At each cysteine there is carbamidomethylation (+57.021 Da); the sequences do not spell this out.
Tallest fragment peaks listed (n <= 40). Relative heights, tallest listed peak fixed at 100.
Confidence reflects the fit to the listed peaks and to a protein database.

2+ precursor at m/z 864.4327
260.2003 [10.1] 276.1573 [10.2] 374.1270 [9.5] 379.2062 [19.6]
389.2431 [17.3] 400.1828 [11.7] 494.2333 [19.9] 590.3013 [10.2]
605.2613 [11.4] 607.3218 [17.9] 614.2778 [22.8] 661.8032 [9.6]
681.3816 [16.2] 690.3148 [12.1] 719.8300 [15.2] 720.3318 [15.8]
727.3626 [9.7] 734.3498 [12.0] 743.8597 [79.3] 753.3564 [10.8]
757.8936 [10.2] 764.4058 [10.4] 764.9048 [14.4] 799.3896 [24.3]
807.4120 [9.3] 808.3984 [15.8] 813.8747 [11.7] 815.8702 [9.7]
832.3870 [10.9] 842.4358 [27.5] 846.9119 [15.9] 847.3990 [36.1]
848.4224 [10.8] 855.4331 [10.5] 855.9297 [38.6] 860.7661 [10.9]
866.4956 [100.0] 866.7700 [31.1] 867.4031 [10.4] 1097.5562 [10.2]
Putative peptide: LQHDLDNFENILEK, 0.90
Monoisotopic mass: 1726.8526 Da; Explained intensity: 35%; Bonds covered: 6 of 13; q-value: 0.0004; Order not fixed by the main ion series: L1-Q2, D6-I11, E13-K14
Assignments: {"743.86": "y(12)^2", "855.93": "precursor-17^2", "799.39": "y(13)-17^2", "494.23": "b(4)", "379.21": "b(3)", "607.32": "b(5)", "389.24": "y(3)", "605.26": "b(10)-17^2", "855.43": "precursor-18^2", "276.16": "y(2)", "590.30": "b(5)-17", "661.80": "b(11)-17^2"}

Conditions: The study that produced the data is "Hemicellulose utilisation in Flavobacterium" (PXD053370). Sample: Flavobacterium sp. F52. The enzyme used for digestion was trypsin. Instrument | Orbitrap Fusion.